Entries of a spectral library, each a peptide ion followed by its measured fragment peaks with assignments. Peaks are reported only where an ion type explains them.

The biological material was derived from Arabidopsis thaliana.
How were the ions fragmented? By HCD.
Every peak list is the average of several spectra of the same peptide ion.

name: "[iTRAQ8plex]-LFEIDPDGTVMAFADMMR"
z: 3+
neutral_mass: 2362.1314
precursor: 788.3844
mz_values: [175.118, 213.086, 270.109, 289.132, 334.140, 418.293, 437.199, 565.361, 694.403, 770.335, 807.481, 841.369, 922.512, 972.409]
intensity_values: [57, 53, 22, 28, 34, 100, 72, 41, 93, 30, 22, 35, 75, 37]
ann: ["y1", "int(DP)", "int(PDG)", "y2-NH3", "int(FAD)", "b1", "y3", "b2", "b3", "y6", "b4", "y7", "b5", "y8"]
Confidence: firm

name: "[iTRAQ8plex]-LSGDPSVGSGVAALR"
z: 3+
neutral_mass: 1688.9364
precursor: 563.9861
mz_values: [158.092, 175.118, 271.176, 305.211, 342.215, 359.236, 418.294, 430.277, 562.357, 586.370, 673.405, 677.372, 730.421, 843.468]
intensity_values: [16, 66, 21, 15, 21, 11, 64, 29, 16, 26, 14, 100, 77, 13]
ann: ["y1-NH3", "y1", "y2-NH3", "tag ion", "y3-NH3", "y3", "b1", "y4", "b3", "y6", "y7", "b4", "y8", "b6-H2O"]
Confidence: firm

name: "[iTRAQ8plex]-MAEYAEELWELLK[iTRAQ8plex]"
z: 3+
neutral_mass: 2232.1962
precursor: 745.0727
mz_values: [102.055, 136.075, 159.091, 201.087, 241.082, 259.092, 305.210, 316.129, 408.255, 436.249, 451.314, 507.286, 564.399, 608.334, 636.329, 677.484, 771.400, 799.392, 870.430, 999.472, 1128.515, 1241.597]
intensity_values: [14, 22, 100, 9, 5, 8, 6, 10, 5, 31, 40, 19, 23, 7, 53, 11, 8, 34, 25, 27, 27, 5]
ann: ["imm(E)", "imm(Y)", "imm(W)", "int(AE)", "int(EE-H2O)", "int(EE)", "tag ion", "int(WE)", "a1", "b1", "y1", "b2", "y2", "a3", "b3", "y3", "a4", "b4", "b5", "b6", "b7", "b8"]
Confidence: firm